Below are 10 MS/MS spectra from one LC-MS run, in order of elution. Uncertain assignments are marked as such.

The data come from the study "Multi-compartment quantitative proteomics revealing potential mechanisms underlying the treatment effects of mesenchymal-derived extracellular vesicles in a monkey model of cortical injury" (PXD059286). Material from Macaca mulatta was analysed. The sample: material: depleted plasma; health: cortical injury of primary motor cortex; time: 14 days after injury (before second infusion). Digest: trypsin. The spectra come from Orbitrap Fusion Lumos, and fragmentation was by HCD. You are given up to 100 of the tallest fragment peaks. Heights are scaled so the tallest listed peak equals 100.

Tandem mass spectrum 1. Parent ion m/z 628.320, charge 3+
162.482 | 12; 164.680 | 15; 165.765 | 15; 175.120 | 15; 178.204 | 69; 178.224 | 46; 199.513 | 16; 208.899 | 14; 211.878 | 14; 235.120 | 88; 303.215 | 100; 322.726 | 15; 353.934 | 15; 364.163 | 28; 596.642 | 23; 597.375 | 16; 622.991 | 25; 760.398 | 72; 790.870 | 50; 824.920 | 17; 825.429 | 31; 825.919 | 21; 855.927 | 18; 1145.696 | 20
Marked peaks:
175.120: y1
235.120: b2
303.215: y2
364.163: b3
760.398: y13²⁺
790.870: b14²⁺
824.920: y14²⁺
825.429: y14²⁺ M+1
Candidate: PHEPHEHGRPPPPDKR
Probability: 0.85
Not ruled out: something else (prob. 0.15)
Modifications: none
Chemical formula: C82H123N29O23
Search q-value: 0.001
Order not shown by the fragments: P1-H2, P4-D14

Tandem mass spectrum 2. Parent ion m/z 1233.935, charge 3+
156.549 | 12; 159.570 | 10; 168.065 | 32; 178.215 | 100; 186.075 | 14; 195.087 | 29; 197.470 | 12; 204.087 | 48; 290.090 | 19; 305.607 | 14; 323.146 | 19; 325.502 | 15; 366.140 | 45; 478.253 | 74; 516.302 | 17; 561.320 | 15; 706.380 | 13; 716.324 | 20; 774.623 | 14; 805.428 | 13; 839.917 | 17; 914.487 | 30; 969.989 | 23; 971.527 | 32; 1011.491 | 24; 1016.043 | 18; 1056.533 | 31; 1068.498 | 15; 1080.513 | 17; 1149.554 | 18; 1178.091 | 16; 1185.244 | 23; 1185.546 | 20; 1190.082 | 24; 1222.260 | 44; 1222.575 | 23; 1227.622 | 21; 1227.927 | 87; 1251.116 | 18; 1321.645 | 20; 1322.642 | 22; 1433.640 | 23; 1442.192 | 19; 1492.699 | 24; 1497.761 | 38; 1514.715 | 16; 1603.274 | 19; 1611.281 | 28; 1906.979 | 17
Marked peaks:
195.087: b2
323.146: b3
478.253: y4
716.324: b6
805.428: y7
839.917: y15²⁺
1011.491: y18²⁺
1056.533: y10
1068.498: b19²⁺
1080.513: b10
1227.927: precursor-NH3³⁺
1321.645: y12
1322.642: y12 M+1
1433.640: y13-NH3
1611.281: b29²⁺
Candidate: GHQQQHGLGHGHKFKLDDDLEHQGGHVLDHGHK with an M+1 precursor
Probability: 0.90
Not ruled out: none
Modifications: none
Chemical formula: C159H236N56O48
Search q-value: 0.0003
Order not shown by the fragments: G1-H2, Q4-H6, G7-H10, G11-K15, L16-D18, L20-E21, H22-Q23, G24-H26, V27-D29, H30-K33

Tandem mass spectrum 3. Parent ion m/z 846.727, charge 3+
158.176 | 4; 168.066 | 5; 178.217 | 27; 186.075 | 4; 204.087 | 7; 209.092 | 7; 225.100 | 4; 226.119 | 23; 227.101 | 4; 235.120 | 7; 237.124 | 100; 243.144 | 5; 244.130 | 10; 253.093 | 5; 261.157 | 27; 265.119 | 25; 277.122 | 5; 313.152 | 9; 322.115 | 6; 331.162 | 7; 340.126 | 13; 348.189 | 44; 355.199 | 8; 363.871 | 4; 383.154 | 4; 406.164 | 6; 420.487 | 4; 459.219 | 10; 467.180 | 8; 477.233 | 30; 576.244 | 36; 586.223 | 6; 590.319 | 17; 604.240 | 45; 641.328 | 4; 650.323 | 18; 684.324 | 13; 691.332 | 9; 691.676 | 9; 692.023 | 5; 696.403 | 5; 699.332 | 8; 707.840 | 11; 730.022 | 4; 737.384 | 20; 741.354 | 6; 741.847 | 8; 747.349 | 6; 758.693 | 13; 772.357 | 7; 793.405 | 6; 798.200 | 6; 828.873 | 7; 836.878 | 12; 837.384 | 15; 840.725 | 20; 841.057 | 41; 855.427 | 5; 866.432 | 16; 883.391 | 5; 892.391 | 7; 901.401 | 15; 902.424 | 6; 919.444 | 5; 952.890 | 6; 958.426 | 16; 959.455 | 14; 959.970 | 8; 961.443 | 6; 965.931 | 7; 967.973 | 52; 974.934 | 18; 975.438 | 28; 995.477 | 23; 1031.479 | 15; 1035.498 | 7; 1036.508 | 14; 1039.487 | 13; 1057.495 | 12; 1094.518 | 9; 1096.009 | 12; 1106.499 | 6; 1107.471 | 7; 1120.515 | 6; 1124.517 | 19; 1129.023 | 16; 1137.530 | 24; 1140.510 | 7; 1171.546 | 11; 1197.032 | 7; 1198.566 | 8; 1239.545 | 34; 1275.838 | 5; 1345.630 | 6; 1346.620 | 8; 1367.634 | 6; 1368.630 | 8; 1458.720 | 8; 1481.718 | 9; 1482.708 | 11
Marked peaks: no assignments
Candidate: no peptide assigned

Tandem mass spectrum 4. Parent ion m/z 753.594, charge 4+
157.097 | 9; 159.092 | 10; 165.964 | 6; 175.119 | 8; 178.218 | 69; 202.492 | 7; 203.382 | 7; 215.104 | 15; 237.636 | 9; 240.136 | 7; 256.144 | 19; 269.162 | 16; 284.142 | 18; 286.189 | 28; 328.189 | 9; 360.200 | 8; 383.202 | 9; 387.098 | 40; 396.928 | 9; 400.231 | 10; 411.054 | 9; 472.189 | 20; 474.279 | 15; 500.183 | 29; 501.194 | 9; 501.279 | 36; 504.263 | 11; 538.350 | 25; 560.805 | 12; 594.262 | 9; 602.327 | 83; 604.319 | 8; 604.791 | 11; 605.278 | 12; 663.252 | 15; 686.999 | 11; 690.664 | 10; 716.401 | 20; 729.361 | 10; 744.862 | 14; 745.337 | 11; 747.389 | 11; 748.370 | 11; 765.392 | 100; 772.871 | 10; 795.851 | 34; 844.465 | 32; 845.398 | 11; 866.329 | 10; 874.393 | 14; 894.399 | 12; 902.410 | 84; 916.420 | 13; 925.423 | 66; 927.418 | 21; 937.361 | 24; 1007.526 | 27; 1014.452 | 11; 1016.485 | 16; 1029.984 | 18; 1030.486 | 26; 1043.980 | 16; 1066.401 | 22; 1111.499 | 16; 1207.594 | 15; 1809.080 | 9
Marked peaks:
157.097: internal VG
159.092: W immonium
215.104: internal DV
256.144: internal PW-CO
269.162: y2-NH3
284.142: internal PW
286.189: y2
383.202: y6²⁺
400.231: y3
501.194: internal GPWC[Carbamidomethyl]
501.279: y4
602.327: y5
604.791: y9²⁺
747.389: y6-H2O
748.370: y6-NH3
765.392: y6
795.851: b14²⁺
845.398: b15²⁺
894.399: y16-H2O²⁺
902.410: b17²⁺
925.423: y7
1043.980: b19²⁺
1111.499: y8
Candidate: AGLEKNYC[Carbamidomethyl]RNPDGDVGGPWC[Carbamidomethyl]YTTNPR[Methyl]
Probability: 0.35
Not ruled out: something else (prob. 0.65)

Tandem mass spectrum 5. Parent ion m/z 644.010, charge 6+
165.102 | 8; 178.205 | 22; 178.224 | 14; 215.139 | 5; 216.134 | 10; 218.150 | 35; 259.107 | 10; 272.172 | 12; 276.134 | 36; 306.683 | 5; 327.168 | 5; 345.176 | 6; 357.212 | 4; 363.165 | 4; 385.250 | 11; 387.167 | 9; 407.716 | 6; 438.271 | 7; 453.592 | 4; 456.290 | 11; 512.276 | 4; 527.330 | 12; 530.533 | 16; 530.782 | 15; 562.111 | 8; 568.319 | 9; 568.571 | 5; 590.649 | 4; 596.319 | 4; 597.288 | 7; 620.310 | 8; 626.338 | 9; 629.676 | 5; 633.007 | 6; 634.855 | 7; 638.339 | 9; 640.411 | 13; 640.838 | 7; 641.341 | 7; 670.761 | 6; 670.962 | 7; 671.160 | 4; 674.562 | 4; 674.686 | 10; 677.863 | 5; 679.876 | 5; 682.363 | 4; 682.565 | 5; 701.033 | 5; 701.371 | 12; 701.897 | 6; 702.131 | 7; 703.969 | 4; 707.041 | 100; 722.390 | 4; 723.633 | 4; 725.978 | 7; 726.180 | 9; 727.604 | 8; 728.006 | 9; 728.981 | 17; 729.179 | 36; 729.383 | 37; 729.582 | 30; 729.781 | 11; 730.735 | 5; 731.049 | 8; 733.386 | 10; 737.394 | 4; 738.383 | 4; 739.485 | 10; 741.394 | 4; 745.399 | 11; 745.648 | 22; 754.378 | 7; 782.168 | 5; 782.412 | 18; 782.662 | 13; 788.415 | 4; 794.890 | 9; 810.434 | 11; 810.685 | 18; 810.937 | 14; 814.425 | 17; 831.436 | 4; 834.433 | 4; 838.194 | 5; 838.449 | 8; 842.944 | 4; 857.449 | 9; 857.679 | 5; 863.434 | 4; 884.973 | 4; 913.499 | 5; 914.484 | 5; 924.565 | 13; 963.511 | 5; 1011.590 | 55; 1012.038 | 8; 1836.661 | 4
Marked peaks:
259.107: b2-NH3
272.172: y2
276.134: b2
385.250: y3
456.290: y4
527.330: y5
634.855: y12-H2O²⁺
640.411: y6
739.485: y7
924.565: y9
1011.590: y10
Candidate: M[Oxidation]KLC[Carbamidomethyl]SLAVLVPIVLFC[Carbamidomethyl]EQ[Deamidated]HVFAFQSGQVLAALPR
Probability: 0.25
Not ruled out: M[Oxidation]KLC[Carbamidomethyl]SLAVLVPIVLFC[Carbamidomethyl]EQHVFAFQSGQVLAALPR with an M+1 precursor (prob. 0.25); M[Oxidation]KLC[Carbamidomethyl]SLAVLVPIVLFC[Carbamidomethyl]EQHVFAFQ[Deamidated]SGQVLAALPR (prob. 0.25); something else (prob. 0.25)
The extra dalton could be deamidation or an isotope peak.

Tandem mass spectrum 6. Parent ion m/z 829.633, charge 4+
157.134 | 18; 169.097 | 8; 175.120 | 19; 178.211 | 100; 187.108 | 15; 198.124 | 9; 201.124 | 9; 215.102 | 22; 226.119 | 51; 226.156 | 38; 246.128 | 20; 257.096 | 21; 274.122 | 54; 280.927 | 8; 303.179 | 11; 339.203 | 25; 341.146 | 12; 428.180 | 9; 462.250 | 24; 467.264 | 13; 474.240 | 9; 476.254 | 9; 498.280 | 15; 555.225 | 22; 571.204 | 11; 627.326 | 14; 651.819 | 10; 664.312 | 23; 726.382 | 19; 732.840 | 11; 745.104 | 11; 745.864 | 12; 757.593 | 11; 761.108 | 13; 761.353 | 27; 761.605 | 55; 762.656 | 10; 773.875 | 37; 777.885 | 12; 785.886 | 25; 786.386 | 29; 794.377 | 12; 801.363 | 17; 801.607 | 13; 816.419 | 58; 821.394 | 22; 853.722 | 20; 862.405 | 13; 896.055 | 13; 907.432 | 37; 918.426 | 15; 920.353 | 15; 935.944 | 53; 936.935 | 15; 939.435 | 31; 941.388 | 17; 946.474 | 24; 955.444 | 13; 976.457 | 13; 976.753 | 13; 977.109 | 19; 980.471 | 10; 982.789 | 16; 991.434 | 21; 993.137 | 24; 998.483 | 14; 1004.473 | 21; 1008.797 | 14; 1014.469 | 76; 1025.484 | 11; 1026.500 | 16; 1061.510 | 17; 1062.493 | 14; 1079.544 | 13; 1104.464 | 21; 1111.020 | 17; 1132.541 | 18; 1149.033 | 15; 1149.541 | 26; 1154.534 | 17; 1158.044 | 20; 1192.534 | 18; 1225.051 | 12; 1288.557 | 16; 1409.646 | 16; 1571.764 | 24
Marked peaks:
175.120: y1
246.128: a2
274.122: b2
339.203: internal PQL
341.146: internal GPEG
462.250: y4
467.264: internal PQLQ
664.312: y6
761.108: y26⁴⁺
761.353: y26⁴⁺ M+1
761.605: y26⁴⁺ M+2
907.432: y16²⁺
935.944: y17²⁺
939.435: y24³⁺
1004.473: y18²⁺
1014.469: y26³⁺
Candidate: IC[Carbamidomethyl]PQLQQYEM[Oxidation]HGPEGLRVGYYDSDVMGR with an M+1 precursor
Probability: 0.85
Not ruled out: IC[Carbamidomethyl]P[Oxidation]QLQQYEMHGPEGLRVGYYDSDVMGR with an M+1 precursor (prob. 0.05)
Same sequence; the site is what is uncertain.
Modifications: carbamidomethylation on C2 and oxidation on M10
Chemical formula: C142H216N40O46S3
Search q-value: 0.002
Order not shown by the fragments: I1-C2, P3-Q4, L5-M10, P13-D22, S23-D24, V25-G27

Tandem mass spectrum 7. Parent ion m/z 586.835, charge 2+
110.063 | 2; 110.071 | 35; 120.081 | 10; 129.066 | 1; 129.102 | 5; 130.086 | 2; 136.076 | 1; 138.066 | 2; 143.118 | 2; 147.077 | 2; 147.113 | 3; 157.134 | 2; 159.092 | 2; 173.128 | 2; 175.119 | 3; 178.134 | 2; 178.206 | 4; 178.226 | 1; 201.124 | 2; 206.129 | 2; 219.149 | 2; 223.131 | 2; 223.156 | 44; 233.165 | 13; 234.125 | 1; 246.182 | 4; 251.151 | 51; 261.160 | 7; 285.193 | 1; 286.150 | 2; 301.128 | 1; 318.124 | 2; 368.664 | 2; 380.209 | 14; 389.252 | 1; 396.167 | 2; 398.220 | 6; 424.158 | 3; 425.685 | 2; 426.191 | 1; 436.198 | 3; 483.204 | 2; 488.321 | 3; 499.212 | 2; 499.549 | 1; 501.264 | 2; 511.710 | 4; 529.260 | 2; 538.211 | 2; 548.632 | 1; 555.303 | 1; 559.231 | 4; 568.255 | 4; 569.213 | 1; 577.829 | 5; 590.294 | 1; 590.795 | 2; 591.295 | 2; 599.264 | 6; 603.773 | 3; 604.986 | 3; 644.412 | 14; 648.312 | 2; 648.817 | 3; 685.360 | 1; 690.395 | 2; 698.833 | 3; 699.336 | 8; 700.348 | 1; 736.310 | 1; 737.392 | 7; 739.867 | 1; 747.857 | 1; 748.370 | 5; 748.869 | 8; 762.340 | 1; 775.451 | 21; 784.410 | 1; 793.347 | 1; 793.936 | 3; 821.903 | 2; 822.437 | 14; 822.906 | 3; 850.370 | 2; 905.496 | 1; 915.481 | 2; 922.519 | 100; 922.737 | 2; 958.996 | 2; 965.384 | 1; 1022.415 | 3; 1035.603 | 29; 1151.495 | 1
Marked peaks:
110.071: H immonium
120.081: F immonium
173.128: internal SL-CO
201.124: internal SL
223.156: a2
233.165: internal LF-CO
251.151: b2
261.160: internal LF
285.193: y2-NH3
380.209: b3-H2O
389.252: y3
398.220: b3
488.321: y4
501.264: a4
529.260: b4
577.829: precursor-H2O²⁺
644.412: y6
775.451: y7
905.496: y8-NH3
922.519: y8
1035.603: y9
Candidate: HLFMGVVSLR[Methyl]
Probability: 0.70
Not ruled out: something else (prob. 0.30)

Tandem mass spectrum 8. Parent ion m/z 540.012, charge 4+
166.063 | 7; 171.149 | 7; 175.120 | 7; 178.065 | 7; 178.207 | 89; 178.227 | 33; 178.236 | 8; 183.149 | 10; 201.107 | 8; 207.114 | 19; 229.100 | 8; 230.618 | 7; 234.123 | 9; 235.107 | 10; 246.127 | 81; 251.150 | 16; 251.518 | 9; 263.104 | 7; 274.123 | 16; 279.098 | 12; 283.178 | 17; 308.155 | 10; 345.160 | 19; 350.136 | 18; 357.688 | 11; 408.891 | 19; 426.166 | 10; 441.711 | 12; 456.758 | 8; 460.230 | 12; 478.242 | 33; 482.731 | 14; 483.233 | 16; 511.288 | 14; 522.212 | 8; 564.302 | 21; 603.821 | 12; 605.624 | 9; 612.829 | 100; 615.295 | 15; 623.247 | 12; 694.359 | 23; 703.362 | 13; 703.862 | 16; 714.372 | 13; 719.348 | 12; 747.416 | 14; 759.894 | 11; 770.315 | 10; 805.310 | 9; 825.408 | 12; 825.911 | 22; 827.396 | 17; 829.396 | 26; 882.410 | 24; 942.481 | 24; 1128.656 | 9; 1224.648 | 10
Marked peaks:
175.120: y1
207.114: internal AY-CO
230.618: y3-H2O²⁺
235.107: internal AY
246.127: a2
263.104: internal DF
274.123: b2
279.098: internal YD
283.178: internal PGK
308.155: y4²⁺
345.160: b3
350.136: internal AYD
357.688: y5²⁺
408.891: y10³⁺
426.166: internal YDF
460.230: y3-H2O
478.242: y3
511.288: internal PGKID
564.302: y9²⁺
603.821: y10-H2O²⁺
612.829: y10²⁺
615.295: y4
623.247: b5
694.359: y11²⁺
714.372: y5
770.315: b6
825.408: y13²⁺
825.911: y13²⁺ M+1
829.396: y6
942.481: y7
1224.648: y10
Candidate: C[Carbamidomethyl]LAYDFYPGKIDVHW[Oxidation]TR
Probability: 0.75
Not ruled out: something else (prob. 0.25)

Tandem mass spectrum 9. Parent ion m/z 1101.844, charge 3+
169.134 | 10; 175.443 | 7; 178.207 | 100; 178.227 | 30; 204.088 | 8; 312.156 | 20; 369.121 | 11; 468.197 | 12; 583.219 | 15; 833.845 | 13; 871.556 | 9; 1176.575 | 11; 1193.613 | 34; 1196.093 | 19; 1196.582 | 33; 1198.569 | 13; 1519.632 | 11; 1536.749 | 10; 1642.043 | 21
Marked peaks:
312.156: internal PVD
369.121: b3
468.197: b4
583.219: b5
1176.575: y11-NH3
1193.613: y11
1196.093: y22²⁺
1536.749: y14
Candidate: C[Carbamidomethyl]Q[Ammonia-loss]PVDC[Carbamidomethyl]GIPESIENGKVEDPESTLFGSVTR
Probability: 0.40
Not ruled out: something else (prob. 0.60)

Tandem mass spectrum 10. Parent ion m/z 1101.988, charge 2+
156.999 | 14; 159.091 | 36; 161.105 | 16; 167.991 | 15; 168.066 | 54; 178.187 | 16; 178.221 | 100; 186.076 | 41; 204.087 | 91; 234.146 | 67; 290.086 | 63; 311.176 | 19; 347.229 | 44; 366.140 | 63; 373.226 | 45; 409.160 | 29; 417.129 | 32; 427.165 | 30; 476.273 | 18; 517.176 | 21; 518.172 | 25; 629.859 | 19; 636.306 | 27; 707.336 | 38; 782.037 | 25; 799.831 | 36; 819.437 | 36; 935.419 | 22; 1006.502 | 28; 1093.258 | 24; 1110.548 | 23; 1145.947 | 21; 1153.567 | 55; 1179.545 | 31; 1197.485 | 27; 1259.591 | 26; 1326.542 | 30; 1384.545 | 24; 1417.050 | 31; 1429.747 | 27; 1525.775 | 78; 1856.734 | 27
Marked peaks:
234.146: y2
347.229: y3
373.226: internal PFK
417.129: b3
476.273: y4
518.172: b4
636.306: y5
707.336: y6
1006.502: y9
1153.567: y10
1197.485: b9
1326.542: b10
1525.775: y13
1856.734: b15
Candidate: C[Pyro-carbamidomethyl]LC[Carbamidomethyl]TC[Carbamidomethyl]PFKFEGIAC[Carbamidomethyl]EISK
Probability: 0.75
Not ruled out: something else (prob. 0.25)